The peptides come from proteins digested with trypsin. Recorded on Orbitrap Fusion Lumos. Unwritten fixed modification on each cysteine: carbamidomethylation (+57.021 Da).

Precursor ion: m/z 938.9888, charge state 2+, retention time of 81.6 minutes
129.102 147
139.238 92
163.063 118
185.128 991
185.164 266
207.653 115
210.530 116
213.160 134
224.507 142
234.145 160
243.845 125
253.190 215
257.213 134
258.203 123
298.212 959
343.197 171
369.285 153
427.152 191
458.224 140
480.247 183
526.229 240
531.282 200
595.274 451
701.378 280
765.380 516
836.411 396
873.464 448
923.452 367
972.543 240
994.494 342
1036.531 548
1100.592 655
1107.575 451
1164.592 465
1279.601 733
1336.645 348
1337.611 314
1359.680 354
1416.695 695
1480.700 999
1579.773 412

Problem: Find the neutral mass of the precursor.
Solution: From (m/z − 1.00728) × 2 we get 1875.963 Da.

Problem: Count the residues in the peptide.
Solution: 20 amino acid residues.

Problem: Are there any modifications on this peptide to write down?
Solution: Yes. To be listed: deamidation on N8 and oxidation on M17.

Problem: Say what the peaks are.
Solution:
y2	234.145
y4	480.247
y5	595.274
y7	765.380
y8	836.411
y10	1036.531
y11	1107.575
y12	1164.592
y13	1279.601
y14	1336.645
y16	1480.700
y17	1579.773
b2	185.128
b3	298.212
y1-18	129.102
y7-64	701.378
y9-64	873.464
y12-64	1100.592
y15-64	1359.680
y16-64	1416.695
IV-28 internal	185.164
IV internal	213.160
AVTA internal	343.197

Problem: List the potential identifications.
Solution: IAIVGSGN[Deamidated]GAVTAAVDM[Oxidation]VSK [0.98]

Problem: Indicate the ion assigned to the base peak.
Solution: m/z 1480.700, ion y16, the last 16 residues (GSGNGAVTAAVDMVSK), charge 1+.

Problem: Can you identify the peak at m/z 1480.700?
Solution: You are looking at y16 at m/z 1480.700, which corresponds to the last 16 residues (GSGNGAVTAAVDMVSK), charge 1+.

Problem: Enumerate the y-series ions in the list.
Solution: y2, y4, y5, y7, y8, y10, y11, y12, y13, y14, y16 and y17.